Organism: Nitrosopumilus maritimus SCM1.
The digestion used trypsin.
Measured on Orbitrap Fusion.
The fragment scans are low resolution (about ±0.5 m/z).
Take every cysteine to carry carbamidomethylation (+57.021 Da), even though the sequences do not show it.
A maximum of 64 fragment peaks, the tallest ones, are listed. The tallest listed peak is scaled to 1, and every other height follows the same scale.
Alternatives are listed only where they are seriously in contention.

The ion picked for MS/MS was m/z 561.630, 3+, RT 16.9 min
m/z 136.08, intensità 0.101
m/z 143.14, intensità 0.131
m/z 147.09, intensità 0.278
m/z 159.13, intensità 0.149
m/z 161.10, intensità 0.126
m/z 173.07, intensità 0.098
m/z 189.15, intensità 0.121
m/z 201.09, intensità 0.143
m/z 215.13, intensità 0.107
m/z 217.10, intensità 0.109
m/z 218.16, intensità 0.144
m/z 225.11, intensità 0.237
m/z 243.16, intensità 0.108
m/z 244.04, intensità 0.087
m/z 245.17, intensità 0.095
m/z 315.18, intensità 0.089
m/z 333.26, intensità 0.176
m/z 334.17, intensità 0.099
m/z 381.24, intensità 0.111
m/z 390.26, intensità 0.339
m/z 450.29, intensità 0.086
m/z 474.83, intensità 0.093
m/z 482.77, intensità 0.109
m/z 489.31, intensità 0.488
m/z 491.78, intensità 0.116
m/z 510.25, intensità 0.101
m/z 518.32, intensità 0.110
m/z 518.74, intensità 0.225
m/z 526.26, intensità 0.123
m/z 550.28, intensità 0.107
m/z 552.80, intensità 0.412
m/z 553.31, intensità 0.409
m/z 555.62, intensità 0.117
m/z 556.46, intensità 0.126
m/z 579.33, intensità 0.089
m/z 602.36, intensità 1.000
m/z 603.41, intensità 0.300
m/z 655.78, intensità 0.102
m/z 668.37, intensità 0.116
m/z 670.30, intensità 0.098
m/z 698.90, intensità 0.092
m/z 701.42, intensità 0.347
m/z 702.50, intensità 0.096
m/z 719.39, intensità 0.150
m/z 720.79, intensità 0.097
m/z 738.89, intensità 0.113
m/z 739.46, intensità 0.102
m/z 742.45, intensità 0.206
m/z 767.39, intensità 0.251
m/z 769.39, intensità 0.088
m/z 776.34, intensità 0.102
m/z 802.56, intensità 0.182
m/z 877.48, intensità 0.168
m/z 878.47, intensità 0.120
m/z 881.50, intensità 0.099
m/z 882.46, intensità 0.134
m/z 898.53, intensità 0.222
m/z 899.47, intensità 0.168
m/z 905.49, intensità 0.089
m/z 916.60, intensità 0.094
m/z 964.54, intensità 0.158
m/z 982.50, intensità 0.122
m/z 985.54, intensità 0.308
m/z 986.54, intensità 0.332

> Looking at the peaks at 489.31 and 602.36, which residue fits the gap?
They sit 113.05 apart, and that matches leucine or isoleucine (L/I) (residue mass 113.08).

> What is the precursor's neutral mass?
The value is 1681.868 Da, the product of (m/z − 1.00728) and 3.

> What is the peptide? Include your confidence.
STLDHNVNTVLVNEK (near certain, 99%)

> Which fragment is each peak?
602.36 y5 | 489.31 y4 | 701.42 y6 | 390.26 y3 | 603.41 y5 iso1 | 147.09 y1 | 767.39 b7 | 802.56 y7 | 161.10 a2 | 526.26 a5 | 982.50 b9 | 189.15 b2 | 668.37 b6 | 491.78 b9++ | 482.77 b9-H2O++ | 881.50 b8 | 702.50 y6 iso1 | 245.17 y4++ | 916.60 y8

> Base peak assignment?
That peak, m/z 602.36, is y5: the last 5 residues (LVNEK), charge 1+.